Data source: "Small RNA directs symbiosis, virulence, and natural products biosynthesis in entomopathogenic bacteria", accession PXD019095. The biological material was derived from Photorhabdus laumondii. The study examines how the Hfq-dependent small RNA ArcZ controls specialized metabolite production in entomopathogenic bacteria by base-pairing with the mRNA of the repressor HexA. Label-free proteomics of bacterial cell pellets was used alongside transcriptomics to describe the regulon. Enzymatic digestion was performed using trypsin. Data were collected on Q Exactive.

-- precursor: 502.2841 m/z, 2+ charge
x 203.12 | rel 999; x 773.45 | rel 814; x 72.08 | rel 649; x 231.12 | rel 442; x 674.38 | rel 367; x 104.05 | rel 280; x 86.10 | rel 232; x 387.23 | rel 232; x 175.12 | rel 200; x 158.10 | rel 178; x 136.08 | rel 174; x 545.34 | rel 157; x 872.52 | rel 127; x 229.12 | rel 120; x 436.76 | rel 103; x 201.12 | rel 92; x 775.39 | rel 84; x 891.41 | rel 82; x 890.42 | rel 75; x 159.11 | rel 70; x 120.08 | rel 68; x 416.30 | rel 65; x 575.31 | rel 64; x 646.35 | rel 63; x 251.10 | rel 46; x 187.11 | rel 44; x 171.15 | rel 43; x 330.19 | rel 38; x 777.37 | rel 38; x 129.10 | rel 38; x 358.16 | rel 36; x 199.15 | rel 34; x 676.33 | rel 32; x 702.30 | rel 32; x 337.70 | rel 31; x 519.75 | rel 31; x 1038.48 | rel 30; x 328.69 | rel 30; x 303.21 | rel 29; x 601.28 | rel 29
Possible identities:
1. MVVEELKR | 99%
Formula: C43H78N12O13S
Calculated mass: 1002.5532 Da
Precursor error: +0.4 ppm
Matched intensity: 77%
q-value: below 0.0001
Protein match: Bifunctional UDP-sugar hydrolase/5'-nucleotidase (ushA, A0A6L9JNR9)
Position in protein: 198-205
Matched peaks:
m/z 175.12: y1
m/z 303.21: y2
m/z 416.30: y3
m/z 545.34: y4
m/z 674.38: y5
m/z 337.70: y5(2+)
m/z 773.45: y6
m/z 387.23: y6(2+)
m/z 872.52: y7
m/z 436.76: y7(2+)
m/z 231.12: b2
m/z 330.19: b3
m/z 328.69: y5-18(2+)
m/z 203.12: a2
m/z 171.15: int(VV-28)
m/z 199.15: int(VV)
m/z 72.08: Imm-V
m/z 86.10: Imm-L/I
m/z 104.05: Imm-M
Probably mixed in: LDEASELAR/2 at m/z 502.26, with b2 229.12, b3 358.16, y5 575.31, y6 646.35, y7 775.39, y8 890.42